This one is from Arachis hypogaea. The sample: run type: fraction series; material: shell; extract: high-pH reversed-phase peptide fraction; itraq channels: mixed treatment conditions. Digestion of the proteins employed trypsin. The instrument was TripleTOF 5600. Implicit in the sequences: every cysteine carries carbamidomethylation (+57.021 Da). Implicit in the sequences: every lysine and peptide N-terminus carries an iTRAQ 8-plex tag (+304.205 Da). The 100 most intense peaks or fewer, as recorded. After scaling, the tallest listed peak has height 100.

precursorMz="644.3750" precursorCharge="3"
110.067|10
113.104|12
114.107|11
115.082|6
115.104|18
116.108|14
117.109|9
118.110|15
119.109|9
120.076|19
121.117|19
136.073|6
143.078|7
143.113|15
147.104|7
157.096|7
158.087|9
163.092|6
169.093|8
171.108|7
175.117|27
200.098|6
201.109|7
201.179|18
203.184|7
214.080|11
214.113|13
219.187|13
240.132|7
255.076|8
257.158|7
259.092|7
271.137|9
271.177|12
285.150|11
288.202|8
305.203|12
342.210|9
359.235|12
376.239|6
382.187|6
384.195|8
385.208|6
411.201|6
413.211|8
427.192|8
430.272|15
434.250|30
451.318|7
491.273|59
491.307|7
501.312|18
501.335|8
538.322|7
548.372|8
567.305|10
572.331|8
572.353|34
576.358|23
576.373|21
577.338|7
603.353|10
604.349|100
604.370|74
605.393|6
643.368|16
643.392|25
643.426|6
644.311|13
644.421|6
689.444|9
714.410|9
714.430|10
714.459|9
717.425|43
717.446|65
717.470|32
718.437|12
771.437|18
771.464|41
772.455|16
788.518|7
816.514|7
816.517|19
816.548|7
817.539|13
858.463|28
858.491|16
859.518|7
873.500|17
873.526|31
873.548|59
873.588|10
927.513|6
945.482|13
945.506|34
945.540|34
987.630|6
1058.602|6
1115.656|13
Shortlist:
* EGLLVGISSGAAAAAAIR [99%]
Precursor error: -6.3 ppm | Matched intensity: 41% | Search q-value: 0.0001 | Neutral mass: 1930.103 Da
Labelled peaks: y1 at 175.117 | y2 at 288.202 | y3 at 359.235 | y4 at 430.272 | y5 at 501.312 | y6 at 572.353 | y8 at 714.430 | y9 at 771.437 | y10 at 858.491 | y11 at 945.506 | y12 at 1058.602 | b1 at 434.250 | b2 at 491.273 | b3 at 604.370 | b4 at 717.446 | b5 at 816.514 | b6 at 873.526 | y2-17 at 271.177 | y3-17 at 342.210 | y11-18 at 927.513 | a3 at 576.373 | a4 at 689.444 | a5 at 788.518 | internal-GAAA at 271.137 | reporter at 113.104 | reporter at 114.107 | reporter at 115.104 | reporter at 116.108 | reporter at 117.109 | reporter at 118.110 | reporter at 119.109 | reporter at 121.117